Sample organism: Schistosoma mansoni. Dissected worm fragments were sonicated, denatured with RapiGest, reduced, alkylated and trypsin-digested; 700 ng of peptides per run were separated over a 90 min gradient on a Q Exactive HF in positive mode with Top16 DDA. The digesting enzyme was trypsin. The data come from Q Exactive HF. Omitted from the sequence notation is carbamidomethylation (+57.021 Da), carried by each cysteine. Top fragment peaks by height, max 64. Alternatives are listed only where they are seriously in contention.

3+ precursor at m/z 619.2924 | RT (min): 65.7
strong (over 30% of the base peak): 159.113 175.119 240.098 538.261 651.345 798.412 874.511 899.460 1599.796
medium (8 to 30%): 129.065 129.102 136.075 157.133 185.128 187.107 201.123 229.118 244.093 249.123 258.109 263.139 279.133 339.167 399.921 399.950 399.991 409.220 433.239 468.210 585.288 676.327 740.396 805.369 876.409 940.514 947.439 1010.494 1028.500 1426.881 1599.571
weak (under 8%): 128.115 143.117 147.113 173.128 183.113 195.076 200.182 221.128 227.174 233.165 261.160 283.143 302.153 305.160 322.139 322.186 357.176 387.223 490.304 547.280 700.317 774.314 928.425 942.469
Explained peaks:
m/z 175.119: y1 +R
m/z 322.186: y2 +F
m/z 409.220: y3 +S
m/z 538.261: y4 +E
m/z 651.345: y5 +I
m/z 798.412: y6 +F
m/z 899.460: y7 +T
m/z 1028.500: y8 +E
m/z 258.109: b2 +EQ
m/z 357.176: b3 +V
m/z 585.288: b5 +EV
m/z 700.317: b6 +D
m/z 305.160: y2-NH3
m/z 1010.494: y8-H2O
m/z 240.098: b2-H2O
m/z 339.167: b3-H2O
m/z 468.210: b4-H2O
m/z 201.123: int(VE-CO)
m/z 221.128: int(TF-CO)
m/z 229.118: int(VE)
m/z 233.165: int(FI-CO)
m/z 244.093: int(DQ)
m/z 249.123: int(TF)
m/z 261.160: int(FI)
Top hit: EQVEVDQETFIESFR
Confidence in the match: secure
Other candidates: -
Mods: none
Formula: C81H122N20O30
Share of listed intensity explained: 55%
Backbone bonds with an ion: 12 of 14
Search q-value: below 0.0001
Taxon: Schistosoma mansoni
Precursor neutral mass: 1854.855 Da
Probable second peptide in the scan: SVFYGELLAAEENAQSK/3 at m/z 619.30, with y1 147.113, b2 187.107, y4 433.239, y5 547.280, y6 676.327, y7 805.369, y8 876.409, y9 947.439